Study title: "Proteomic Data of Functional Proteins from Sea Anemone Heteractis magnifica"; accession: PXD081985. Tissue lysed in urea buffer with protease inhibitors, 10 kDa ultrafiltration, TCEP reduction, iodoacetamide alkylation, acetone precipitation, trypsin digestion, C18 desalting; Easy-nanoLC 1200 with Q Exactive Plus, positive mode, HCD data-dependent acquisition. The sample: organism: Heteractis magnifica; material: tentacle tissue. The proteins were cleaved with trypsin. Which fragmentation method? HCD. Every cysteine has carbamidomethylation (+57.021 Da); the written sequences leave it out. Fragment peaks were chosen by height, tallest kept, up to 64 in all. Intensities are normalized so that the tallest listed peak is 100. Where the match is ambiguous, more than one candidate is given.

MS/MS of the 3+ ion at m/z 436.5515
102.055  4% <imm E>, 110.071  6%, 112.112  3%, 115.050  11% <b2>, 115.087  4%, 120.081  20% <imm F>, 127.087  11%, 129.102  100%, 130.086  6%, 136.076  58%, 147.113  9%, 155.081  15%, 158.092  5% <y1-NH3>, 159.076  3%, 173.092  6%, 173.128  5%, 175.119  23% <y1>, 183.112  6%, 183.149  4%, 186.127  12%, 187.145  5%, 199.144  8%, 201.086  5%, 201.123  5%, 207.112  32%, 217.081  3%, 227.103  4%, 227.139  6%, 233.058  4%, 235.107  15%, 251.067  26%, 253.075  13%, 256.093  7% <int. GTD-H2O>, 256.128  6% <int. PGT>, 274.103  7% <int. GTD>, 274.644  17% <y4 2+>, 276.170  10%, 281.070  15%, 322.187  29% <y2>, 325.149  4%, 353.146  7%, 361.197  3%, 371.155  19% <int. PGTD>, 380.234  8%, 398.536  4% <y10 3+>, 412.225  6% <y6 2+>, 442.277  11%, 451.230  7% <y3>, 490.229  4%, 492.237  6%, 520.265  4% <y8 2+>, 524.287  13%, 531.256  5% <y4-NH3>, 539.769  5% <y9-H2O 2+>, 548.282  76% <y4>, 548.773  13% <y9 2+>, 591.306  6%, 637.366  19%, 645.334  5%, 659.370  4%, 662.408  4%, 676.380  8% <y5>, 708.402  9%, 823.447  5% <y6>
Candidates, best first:
* GGPGTDFKPEFR (prob. 99%)
Mods: none
Chemical formula: C59H86N16O18
Matched intensity: 36%